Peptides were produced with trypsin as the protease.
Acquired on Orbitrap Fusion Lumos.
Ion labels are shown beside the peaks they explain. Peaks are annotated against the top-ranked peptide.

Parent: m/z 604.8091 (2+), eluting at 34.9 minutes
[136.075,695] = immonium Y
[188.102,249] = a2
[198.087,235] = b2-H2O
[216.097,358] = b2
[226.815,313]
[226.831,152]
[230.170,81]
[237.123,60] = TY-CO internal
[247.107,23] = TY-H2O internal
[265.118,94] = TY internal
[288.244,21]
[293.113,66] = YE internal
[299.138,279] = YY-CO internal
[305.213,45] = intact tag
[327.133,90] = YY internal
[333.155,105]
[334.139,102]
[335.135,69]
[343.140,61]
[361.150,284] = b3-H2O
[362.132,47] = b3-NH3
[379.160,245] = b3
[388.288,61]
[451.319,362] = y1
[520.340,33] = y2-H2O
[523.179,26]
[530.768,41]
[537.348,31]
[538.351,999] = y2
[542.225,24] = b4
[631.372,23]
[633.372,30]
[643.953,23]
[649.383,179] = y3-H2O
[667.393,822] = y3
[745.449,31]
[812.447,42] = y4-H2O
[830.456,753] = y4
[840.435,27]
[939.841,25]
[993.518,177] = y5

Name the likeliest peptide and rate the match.
NTYYESK(+304.21)
Reliability: 0.99